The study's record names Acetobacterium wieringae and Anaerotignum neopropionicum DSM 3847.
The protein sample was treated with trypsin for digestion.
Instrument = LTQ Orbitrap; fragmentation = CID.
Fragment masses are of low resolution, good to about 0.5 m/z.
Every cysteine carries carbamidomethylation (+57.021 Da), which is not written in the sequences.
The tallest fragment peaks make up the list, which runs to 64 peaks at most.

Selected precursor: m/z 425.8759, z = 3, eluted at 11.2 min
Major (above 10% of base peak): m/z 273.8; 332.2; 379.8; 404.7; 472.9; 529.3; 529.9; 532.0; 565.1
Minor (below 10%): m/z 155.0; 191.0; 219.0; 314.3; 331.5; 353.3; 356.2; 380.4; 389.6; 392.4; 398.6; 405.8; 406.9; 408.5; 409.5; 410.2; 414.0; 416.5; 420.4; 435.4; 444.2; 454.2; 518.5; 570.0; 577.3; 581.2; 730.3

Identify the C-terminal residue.
Arginine (R).

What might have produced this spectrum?
M[Oxidation]ALGEPDASGRR
Estimated confidence: 99%
Next best: none

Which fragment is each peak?
ion	m/z
y9²⁺	472.9
y10²⁺	529.3
y7²⁺	379.8
y5²⁺	273.8
y11²⁺	565.1
b3	332.2
b2	219.0
a2	191.0
y8²⁺	444.2
y8-H2O²⁺	435.4

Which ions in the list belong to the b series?
b2 and b3.

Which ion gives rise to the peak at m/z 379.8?
m/z 379.8 corresponds to y7²⁺, i.e. the last 7 residues (PDASGRR), charge 2+.

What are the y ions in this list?
y5, y7, y8, y9, y10 and y11.

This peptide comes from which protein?
FAD-dependent oxidoreductase (LNN31_07980, A0ABY6HLH2, Acetobacterium wieringae), residues 402 to 413; number of other genes with the same peptide: 5.